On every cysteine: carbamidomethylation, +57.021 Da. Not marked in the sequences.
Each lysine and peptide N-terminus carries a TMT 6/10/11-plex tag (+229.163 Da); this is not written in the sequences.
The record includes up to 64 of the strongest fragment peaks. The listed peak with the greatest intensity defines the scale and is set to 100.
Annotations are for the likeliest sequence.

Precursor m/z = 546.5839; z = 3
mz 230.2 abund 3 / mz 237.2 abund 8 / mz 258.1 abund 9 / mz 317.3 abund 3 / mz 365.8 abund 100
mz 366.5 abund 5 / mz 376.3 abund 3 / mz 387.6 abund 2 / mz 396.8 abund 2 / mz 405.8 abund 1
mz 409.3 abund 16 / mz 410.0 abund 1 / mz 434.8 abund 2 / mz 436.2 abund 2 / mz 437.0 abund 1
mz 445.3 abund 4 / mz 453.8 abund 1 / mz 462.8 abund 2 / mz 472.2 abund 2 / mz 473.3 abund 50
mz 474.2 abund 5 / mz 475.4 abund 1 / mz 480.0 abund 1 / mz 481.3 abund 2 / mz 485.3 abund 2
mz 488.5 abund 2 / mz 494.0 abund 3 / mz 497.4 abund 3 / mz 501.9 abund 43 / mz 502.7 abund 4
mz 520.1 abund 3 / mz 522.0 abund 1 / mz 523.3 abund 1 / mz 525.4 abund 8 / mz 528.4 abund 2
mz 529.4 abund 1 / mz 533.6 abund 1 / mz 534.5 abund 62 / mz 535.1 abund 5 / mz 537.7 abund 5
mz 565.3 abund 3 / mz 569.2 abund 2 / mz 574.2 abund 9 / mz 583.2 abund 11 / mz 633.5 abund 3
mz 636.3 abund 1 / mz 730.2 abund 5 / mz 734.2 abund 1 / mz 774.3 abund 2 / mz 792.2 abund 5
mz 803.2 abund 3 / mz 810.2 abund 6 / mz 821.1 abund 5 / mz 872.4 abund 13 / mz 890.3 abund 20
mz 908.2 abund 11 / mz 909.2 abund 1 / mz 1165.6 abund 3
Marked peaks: 237.2: y(2)^2; 317.3: y(3)^2; 365.8: y(4)^2; 376.3: y(1); 409.3: y(5)^2; 473.3: y(2); 474.2: y(2) isotope; 481.3: y(7)^2; 494.0: b(7)-18^2; 534.5: b(8)-98^2; 574.2: b(8)-18^2; 583.2: b(8)^2; 730.2: y(4); 803.2: b(5)-18; 810.2: b(6)-98; 821.1: b(5); 890.3: b(6)-18; 908.2: b(6); 909.2: b(6) isotope; 1165.6: b(8)
Top candidate: S(ph)LS(ph)GSSPCPK [very likely, 95%]
Modifications: phosphorylation on S1 and phosphorylation on S3; Chemical formula: C57[13C]8H112N14[15N]2O26P2S; Monoisotopic mass: 1636.7339 Da; Error: -2.4 ppm; Explained intensity: 68%; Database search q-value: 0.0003; Protein match: Serine/arginine repetitive matrix protein 2 (SRRM2, Q9UQ35); Location: 778-787; Protein's organism: Homo sapiens; Residues whose order the peaks leave open: S1-S3, G4-S5

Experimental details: The sample analysed here came from Homo sapiens. The sample: strain: HEK293T; material: cells; extract: phosphopeptide enrichment (Fe-NTA); fraction: 4. Proteins were digested with trypsin. Mass spectrometer: Orbitrap Fusion Lumos. Fragmentation method: CID. Expect fragment mass errors of up to 0.5 m/z.